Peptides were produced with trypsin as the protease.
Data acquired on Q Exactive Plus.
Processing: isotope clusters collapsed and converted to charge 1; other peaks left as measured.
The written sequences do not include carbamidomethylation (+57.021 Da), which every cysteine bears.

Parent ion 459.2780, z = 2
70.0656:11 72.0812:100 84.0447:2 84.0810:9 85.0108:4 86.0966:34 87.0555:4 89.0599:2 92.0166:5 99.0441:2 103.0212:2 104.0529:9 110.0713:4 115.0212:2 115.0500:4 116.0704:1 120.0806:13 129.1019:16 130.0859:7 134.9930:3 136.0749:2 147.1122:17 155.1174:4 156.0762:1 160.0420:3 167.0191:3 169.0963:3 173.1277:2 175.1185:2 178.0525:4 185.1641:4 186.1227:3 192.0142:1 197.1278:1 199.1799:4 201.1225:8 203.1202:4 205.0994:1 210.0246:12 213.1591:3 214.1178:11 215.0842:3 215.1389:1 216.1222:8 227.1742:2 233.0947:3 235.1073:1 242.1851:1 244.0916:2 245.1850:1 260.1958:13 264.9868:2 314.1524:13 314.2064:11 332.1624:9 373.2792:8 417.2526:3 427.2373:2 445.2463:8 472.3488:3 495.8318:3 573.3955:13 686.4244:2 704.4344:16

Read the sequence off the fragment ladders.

The precursor at m/z 459.2780 with charge 2+ has a neutral mass of 916.541 Da.

y series, read from the C-terminus, beginning at water plus a proton (19.018):
y1 147.1122: +128.0944 = K
y2 260.1958: +113.0836 = L/I
y3 373.2792: +113.0834 = L/I
y4 472.3488: +99.0696 = V
y5 573.3955: +101.0467 = T
y6 704.4344: +131.0389 = M
Subtracting the last y ion from MH+: 213.11 = a gap that fits G + R, or N + V (order open)

b ions read from the N-terminal end; the starting point is a proton (1.007):
b(n) 115.0500: +114.0427 = a mass that would fit N, or G + G
b(n) 214.1178: +99.0678 = V

Partial sequence: {114.0427}VMTVLLK. Read L as L or I.

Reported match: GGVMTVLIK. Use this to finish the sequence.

GG accounts for the 114.0427 gap (calc. 114.043).
Total: 916.542 Da calculated, 916.541 Da from the precursor.

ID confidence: 0.99
Fragment assignments: 72.0812 imm V | 84.0810 imm K-NH3 | 86.0966 imm L/I | 87.0555 a2 | 104.0529 imm M | 115.0500 b2 | 129.1019 y1-H2O | 130.0859 y1-NH3 | 147.1122 y1 | 173.1277 internal TV-CO | 185.1641 internal VL-CO | 186.1227 a3 | 199.1799 internal LI-CO | 201.1225 internal TV | 205.0994 internal MT-CO | 213.1591 internal VL | 214.1178 b3 | 215.0842 internal MT-H2O | 227.1742 internal LI | 233.0947 internal MT | 242.1851 y2-H2O | 260.1958 y2 | 314.1524 internal VMT-H2O | 314.2064 internal TVL | 332.1624 internal VMT | 373.2792 y3 | 445.2463 internal MTVL | 472.3488 y4 | 573.3955 y5 | 686.4244 y6-H2O | 704.4344 y6